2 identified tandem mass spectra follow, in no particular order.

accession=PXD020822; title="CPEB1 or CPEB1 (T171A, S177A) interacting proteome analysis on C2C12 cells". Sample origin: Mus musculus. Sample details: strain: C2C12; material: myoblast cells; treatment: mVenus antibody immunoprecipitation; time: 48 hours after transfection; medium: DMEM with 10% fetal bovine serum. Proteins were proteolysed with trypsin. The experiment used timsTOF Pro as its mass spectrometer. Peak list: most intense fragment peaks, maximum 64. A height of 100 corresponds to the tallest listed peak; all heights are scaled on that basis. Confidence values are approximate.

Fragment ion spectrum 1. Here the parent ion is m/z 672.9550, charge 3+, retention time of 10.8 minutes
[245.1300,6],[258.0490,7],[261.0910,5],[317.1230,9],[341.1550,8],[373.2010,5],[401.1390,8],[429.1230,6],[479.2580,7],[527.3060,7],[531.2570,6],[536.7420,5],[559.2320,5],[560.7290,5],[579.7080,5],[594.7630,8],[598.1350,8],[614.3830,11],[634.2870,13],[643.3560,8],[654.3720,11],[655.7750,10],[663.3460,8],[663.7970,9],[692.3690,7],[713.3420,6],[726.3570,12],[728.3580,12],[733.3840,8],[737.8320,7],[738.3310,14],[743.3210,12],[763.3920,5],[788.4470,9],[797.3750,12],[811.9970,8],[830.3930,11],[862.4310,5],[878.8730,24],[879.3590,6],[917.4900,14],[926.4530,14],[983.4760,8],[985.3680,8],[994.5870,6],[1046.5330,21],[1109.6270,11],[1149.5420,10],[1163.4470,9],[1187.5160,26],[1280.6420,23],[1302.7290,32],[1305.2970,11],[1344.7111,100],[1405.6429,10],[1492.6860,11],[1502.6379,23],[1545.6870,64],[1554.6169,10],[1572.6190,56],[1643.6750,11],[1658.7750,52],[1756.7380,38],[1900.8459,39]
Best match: EMLAS[Phospho]DDEEESSPKIEK
Estimated confidence: high
Chemical formula: C79H130N19O38PS
Source protein: Nexilin (Nexn, Q7TPW1)
Labelled peaks: 1545.69 is y(14)-H3PO4+ | 1572.62 is y(13)+ | 1658.78 is y(15)-H3PO4+ | 1756.74 is y(15)+ | 878.87 is y(15)++ | 1046.53 is y(9)+ | 917.49 is y(8)+ | 1643.68 is y(14)+ | 614.38 is y(5)+ | 1405.64 is y(12)+ | 1554.62 is y(13)-H2O+ | 788.45 is y(7)+ | 737.83 is y(13)-H3PO4++ | 261.09 is b(2)+

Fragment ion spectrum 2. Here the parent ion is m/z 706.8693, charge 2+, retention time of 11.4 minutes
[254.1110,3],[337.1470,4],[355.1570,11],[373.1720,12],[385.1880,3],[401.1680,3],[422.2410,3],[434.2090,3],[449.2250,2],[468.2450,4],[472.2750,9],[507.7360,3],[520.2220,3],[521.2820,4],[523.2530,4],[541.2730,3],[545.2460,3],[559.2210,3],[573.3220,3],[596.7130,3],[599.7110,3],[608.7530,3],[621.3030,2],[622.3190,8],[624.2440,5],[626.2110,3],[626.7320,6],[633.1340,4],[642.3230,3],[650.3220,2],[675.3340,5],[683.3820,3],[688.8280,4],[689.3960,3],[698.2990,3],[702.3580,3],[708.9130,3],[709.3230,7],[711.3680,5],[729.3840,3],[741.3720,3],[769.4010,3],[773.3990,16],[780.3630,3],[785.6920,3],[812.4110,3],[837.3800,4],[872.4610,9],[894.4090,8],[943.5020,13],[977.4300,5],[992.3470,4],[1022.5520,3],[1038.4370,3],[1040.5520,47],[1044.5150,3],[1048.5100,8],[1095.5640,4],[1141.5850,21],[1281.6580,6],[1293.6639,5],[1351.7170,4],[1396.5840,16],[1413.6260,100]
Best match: EAATPAVAETPDIK
Estimated confidence: high
Chemical formula: C61H101N15O23
Source protein: Small ribosomal subunit protein uS7 (Rps5, P97461)
Labelled peaks: 1040.55 is y(10)+ | 1141.59 is y(11)+ | 773.40 is y(7)+ | 943.50 is y(9)+ | 373.17 is b(4)+ | 355.16 is b(4)-H2O+ | 872.46 is y(8)+ | 472.28 is y(4)+ | 622.32 is b(7)-H2O+ | 711.37 is b(8)+ | 523.25 is b(6)-H2O+ | 468.25 is int(PAVAE) | 573.32 is y(5)+ | 702.36 is y(6)+ | 254.11 is b(3)-H2O+ | 1022.55 is y(10)-H2O+